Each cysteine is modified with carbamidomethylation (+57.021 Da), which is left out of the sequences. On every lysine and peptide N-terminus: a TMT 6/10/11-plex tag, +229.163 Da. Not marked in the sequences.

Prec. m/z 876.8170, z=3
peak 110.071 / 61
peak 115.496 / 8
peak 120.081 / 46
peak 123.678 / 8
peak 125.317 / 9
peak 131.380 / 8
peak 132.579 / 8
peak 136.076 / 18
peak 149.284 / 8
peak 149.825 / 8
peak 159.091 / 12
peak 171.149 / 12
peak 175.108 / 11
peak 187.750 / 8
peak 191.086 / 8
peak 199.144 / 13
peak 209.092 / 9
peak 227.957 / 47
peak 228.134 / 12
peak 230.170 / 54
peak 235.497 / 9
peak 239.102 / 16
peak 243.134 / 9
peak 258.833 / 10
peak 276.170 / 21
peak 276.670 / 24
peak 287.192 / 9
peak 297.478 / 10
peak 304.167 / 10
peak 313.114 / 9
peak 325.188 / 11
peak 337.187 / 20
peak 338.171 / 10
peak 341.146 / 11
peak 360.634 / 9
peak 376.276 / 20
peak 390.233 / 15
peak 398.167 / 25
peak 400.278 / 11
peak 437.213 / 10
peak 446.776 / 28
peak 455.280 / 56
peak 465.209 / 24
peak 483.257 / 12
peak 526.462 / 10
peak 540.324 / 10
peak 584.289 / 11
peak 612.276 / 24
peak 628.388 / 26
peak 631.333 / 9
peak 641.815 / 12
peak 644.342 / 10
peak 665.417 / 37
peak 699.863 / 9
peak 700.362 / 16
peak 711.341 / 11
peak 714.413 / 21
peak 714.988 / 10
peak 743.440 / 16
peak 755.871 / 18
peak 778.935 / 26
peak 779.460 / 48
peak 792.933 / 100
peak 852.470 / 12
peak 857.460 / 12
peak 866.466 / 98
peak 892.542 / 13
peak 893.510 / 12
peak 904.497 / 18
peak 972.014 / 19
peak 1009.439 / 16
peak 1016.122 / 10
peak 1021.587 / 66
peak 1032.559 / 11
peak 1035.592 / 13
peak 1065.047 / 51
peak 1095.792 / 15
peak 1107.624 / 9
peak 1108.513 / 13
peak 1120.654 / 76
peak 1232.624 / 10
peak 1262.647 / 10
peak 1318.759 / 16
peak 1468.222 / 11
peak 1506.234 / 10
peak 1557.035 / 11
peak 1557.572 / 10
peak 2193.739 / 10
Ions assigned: {"175.108": "y2 +VG", "287.192": "b1 +G", "455.280": "b3 +PA", "665.417": "b5 +PL", "779.460": "b6 +N", "892.542": "b7 +L", "1021.587": "b8 +E", "1120.654": "b9 +V", "1318.759": "b11 +PT", "792.933": "b13 2+ +HE", "866.466": "b14 2+ +F", "972.014": "b16 2+ +PN", "1065.047": "b18 2+ +EG", "857.460": "b14-H2O 2+", "171.149": "internal VV-CO", "199.144": "internal VV", "228.134": "internal LN", "243.134": "internal LE", "325.188": "internal PLN", "341.146": "internal PNE", "398.167": "internal PNEG", "465.209": "internal PTHE", "612.276": "internal PTHEF", "110.071": "Imm-H", "120.081": "Imm-F", "230.170": "cleaved tag"}
Peptide call: GPAPLNLEVPTHEFPNEGLLVVG 99%
Modifications: only the fixed ones | Formula: C118[13C]4H191N28[15N]O35 | Share of listed intensity explained: 53% | Cleavages seen: 13 of 22 | Taxon: Drosophila melanogaster

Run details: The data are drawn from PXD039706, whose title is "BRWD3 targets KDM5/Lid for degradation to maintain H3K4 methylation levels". The sample derives from Drosophila melanogaster. Conditions of this sample: material: embryos; time: 18-24 h after egg laying; extract: anti-HA immunoprecipitation; mixed conditions: BRWD3-HA IP and Oregon-R control IP, 3 replicates each. Peptides were produced with trypsin as the protease. Spectra were acquired by HCD fragmentation; the instrument was Orbitrap Fusion.